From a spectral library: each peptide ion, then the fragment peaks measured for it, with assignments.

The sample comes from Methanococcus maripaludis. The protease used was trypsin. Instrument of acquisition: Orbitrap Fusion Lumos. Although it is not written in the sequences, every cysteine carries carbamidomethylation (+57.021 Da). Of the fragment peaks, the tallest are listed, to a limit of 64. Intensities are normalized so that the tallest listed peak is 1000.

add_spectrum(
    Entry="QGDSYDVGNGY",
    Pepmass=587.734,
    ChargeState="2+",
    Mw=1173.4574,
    ms2=[(822.322, 95, "b8"), (765.304, 121, "b7"), (747.294, 164, "b7-H2O"), (666.345, 74), (666.234, 328, "b6"), (649.217, 255), (648.224, 492, "b6-H2O"), (631.200, 118), (609.253, 133), (606.248, 171, "y6-H2O"), (569.724, 103), (533.198, 110, "b5-H2O"), (517.272, 88), (516.172, 197), (506.189, 80), (492.207, 131, "y5-NH3"), (491.223, 97), (488.179, 249), (443.189, 81), (393.141, 275, "y4-NH3"), (392.155, 358, "y4-H2O"), (388.145, 83, "b4"), (377.145, 77), (375.129, 193), (371.118, 319, "b4-NH3"), (370.135, 91, "b4-H2O"), (366.128, 169, "internal DSY"), (357.176, 91), (353.107, 148), (348.133, 112), (347.134, 1000), (343.122, 159), (336.118, 115, "y3-NH3"), (329.123, 216), (318.107, 440), (301.113, 122, "b3"), (290.112, 383), (284.086, 161, "b3-NH3"), (283.102, 99, "b3-H2O"), (251.102, 85, "internal SY"), (243.132, 104), (240.133, 89), (239.101, 642, "y2"), (233.164, 81), (229.092, 100, "internal GNG"), (223.106, 97, "internal SY-CO"), (215.138, 144), (215.101, 104, "internal DV"), (210.024, 168), (201.122, 110), (193.096, 340), (187.107, 214, "internal DV-CO"), (182.080, 703, "y1"), (175.118, 272), (173.127, 108), (172.070, 169, "internal GN"), (169.096, 97), (169.060, 98, "b2-NH3"), (165.054, 256), (158.091, 83, "a2"), (136.075, 864, "Y immonium"), (129.101, 173), (120.080, 178), (86.096, 170)]
)
Confidence in the match: 99%

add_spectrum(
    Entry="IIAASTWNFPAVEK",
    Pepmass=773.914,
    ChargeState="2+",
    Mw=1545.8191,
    ms2=[(1321.656, 562), (1320.645, 84, "y12"), (1250.617, 152), (1249.634, 47), (1179.581, 305), (1178.583, 107, "y10"), (1092.549, 213), (1091.551, 62, "y9"), (1036.472, 112), (991.504, 271), (990.504, 112, "y8"), (974.422, 56), (949.450, 49), (878.411, 129), (810.370, 58), (806.409, 65), (805.418, 172), (804.422, 153, "y7"), (779.362, 90), (758.388, 94), (757.400, 79), (747.447, 69), (743.342, 53), (690.380, 172, "y6"), (543.312, 591, "y5"), (525.305, 51, "y5-H2O"), (501.248, 46), (421.185, 59), (397.209, 103, "internal PAVE"), (375.221, 82, "y3"), (369.249, 64, "b4"), (355.197, 59), (325.186, 86), (322.188, 111), (313.151, 73), (301.129, 56, "internal WN"), (298.212, 318, "b3"), (276.155, 144, "y2"), (268.165, 64, "internal PAV"), (258.145, 81, "y2-H2O"), (257.148, 55), (256.163, 90, "internal IAA"), (253.191, 45), (234.123, 47), (230.113, 48, "internal AAS"), (229.154, 55), (228.135, 50), (227.174, 666, "b2"), (201.123, 47), (200.138, 49), (199.180, 1000, "a2"), (187.071, 46), (185.128, 91, "internal IA"), (175.118, 76), (173.128, 49), (169.096, 51, "internal PA"), (159.091, 121, "W immonium"), (159.077, 56, "internal AS"), (157.132, 64, "internal IA-CO"), (147.112, 120, "y1"), (136.075, 128), (129.101, 107, "y1-H2O"), (120.080, 70, "F immonium"), (110.070, 54)]
)
Confidence in the match: 99%

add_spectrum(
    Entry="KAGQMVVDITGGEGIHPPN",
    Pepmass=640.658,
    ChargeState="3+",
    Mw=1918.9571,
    ms2=[(1421.390, 57), (1091.544, 65, "y11"), (1067.551, 65), (1052.546, 69), (1043.538, 65), (1018.483, 58), (990.503, 141), (978.460, 299, "y10"), (942.503, 279, "b9"), (877.414, 557, "y9"), (829.421, 822, "b8"), (820.389, 197, "y8"), (763.368, 67, "y7"), (753.392, 70), (747.413, 71), (717.328, 113), (714.391, 199, "b7"), (652.302, 90), (634.325, 234, "y6"), (631.328, 138), (624.307, 63), (620.302, 62), (615.326, 291, "b6"), (613.372, 117), (602.299, 58), (577.306, 75, "y5"), (574.336, 61), (551.257, 268), (523.264, 76), (522.279, 116, "b10²⁺"), (516.258, 166, "b5"), (494.234, 86), (464.225, 208, "y4"), (446.214, 66, "y4-H2O"), (440.251, 191), (415.213, 56, "b8²⁺"), (385.218, 63, "b4"), (383.192, 74), (368.192, 57, "b4-NH3"), (343.158, 67), (330.167, 66, "internal DIT"), (327.166, 1000, "y3"), (310.140, 60, "y3-NH3"), (308.168, 120, "b6²⁺"), (244.092, 113, "internal GGE"), (235.118, 101, "internal HP"), (230.113, 192, "y2"), (228.133, 60), (216.098, 74, "internal TGG"), (215.102, 123, "internal VD"), (201.122, 146), (200.138, 189, "b2"), (199.180, 58), (187.070, 155, "internal GE"), (186.087, 70, "internal GQ"), (183.112, 61, "b2-NH3"), (177.102, 59), (175.119, 83), (159.076, 91, "internal TG"), (147.112, 95), (136.075, 118), (129.101, 172), (120.080, 129, "b3-H2O²⁺"), (110.070, 147, "H immonium")]
)
Confidence in the match: 99%

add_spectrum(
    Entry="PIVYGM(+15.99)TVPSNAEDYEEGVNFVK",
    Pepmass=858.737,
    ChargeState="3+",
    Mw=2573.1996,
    ms2=[(1697.752, 353, "y15"), (1680.733, 131, "y15-NH3"), (1399.631, 167, "y12"), (1328.594, 457, "y11"), (1199.551, 890, "y10"), (1084.524, 629, "y9"), (921.463, 751, "y8"), (906.348, 135), (903.453, 149, "y8-H2O"), (877.445, 1000, "b8"), (849.883, 376), (849.396, 364), (833.421, 120), (813.446, 141, "b8-CH4SO"), (792.421, 828, "y7"), (778.377, 436, "b7"), (777.301, 122), (774.406, 128, "y7-H2O"), (760.367, 839, "b7-H2O"), (677.330, 294, "b6"), (667.311, 111), (663.381, 837, "y6"), (649.305, 161), (623.809, 234), (614.239, 658, "internal PSNAED"), (613.332, 169, "b6-CH4SO"), (606.359, 187, "y5"), (597.215, 207), (568.241, 232), (550.232, 539), (530.296, 227, "b5"), (507.291, 660, "y4"), (499.213, 330, "internal PSNAE"), (490.265, 148, "y4-NH3"), (482.187, 170), (473.274, 236, "b4"), (451.164, 269), (445.279, 109, "a4"), (416.225, 175), (393.249, 342, "y3"), (387.170, 116), (380.688, 207), (370.171, 497, "internal PSNA"), (368.126, 156, "internal YGM(+15.99)"), (361.186, 172, "internal VNF"), (316.113, 133, "internal AED"), (310.212, 516, "b3"), (299.134, 427, "internal PSN"), (293.112, 149, "internal YE"), (288.100, 149), (281.123, 242, "internal PSN-H2O"), (271.139, 201, "internal GVN"), (262.118, 143, "internal NF"), (251.102, 243), (246.180, 351, "y2"), (234.123, 118, "internal NF-CO"), (211.143, 582, "b2"), (185.091, 129, "internal PS"), (183.148, 587, "a2"), (157.096, 113, "internal GV"), (147.112, 322, "y1"), (136.075, 493, "Y immonium"), (130.085, 169, "y1-NH3"), (129.101, 136, "y1-H2O")]
)
Confidence in the match: 99%